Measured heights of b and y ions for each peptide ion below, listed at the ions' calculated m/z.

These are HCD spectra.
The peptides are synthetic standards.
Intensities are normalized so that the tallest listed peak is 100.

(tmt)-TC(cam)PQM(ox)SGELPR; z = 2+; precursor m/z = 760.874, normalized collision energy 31
175.119,16 <y1>
272.172,37 <y2>
331.218,60 <b1>
385.256,81 <y3>
491.249,100 <b2>
515.753,6 <y9^2+>
571.320,24 <y5>
595.768,9 <y10^2+>
658.352,24 <y6>
716.360,31 <b4>
805.387,7 <y7>
863.395,14 <b5>
933.446,4 <y8>
950.427,10 <b6>
1030.499,65 <y9>
1136.491,63 <b8>
1190.529,37 <y10>
1249.575,54 <b9>
1346.628,6 <b10>

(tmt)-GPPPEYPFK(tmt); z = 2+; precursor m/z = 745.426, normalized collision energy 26
287.192,38 <b1>
376.276,14 <y1>
384.244,14 <b2>
481.297,10 <b3>
505.281,4 <y6^2+>
553.808,7 <y7^2+>
602.334,100 <y8^2+>
620.397,32 <y3>
707.393,29 <b5>
783.460,25 <y4>
870.456,33 <b6>
1009.556,9 <y6>
1106.608,16 <y7>
1203.661,22 <y8>

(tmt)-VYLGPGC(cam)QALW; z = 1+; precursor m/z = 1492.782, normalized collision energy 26
329.239,7 <b1>
492.302,10 <b2>
605.386,29 <b3>
662.407,25 <b4>
816.482,4 <b6>
831.382,21 <y7>
888.403,38 <y8>
976.512,16 <b7>
1001.487,11 <y9>
1104.571,30 <b8>
1164.551,23 <y10>
1175.608,52 <b9>
1288.692,100 <b10>

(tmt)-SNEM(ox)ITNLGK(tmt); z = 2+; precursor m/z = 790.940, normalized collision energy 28
317.202,25 <b1>
376.276,25 <y1>
433.297,100 <y2>
546.381,25 <y3>
560.288,50 <b3>
660.424,50 <y4>
761.472,75 <y5>
874.556,25 <y6>

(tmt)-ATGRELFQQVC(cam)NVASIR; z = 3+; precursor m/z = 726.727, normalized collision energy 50
175.119,100 <y1>
288.203,12 <y2>
301.207,40 <b1>
308.192,15 <b4^2+>
372.714,12 <b5^2+>
375.235,11 <y3>
402.255,24 <b2>
429.256,20 <b6^2+>
446.272,18 <y4>
459.276,18 <b3>
502.790,24 <b7^2+>
545.341,11 <y5>
566.819,41 <b8^2+>
615.378,6 <b4>
630.849,49 <b9^2+>
659.383,14 <y6>
680.383,11 <b10^2+>
744.420,5 <b5>
760.398,6 <b11^2+>
817.420,4 <b12^2+>
819.414,22 <y7>
857.504,2 <b6>
860.452,1 <y14^2+>
918.483,11 <y8>
1004.573,8 <b7>
1046.541,6 <y9>
1132.631,9 <b8>
1260.690,5 <b9>
1321.668,4 <y11>
1434.752,2 <y12>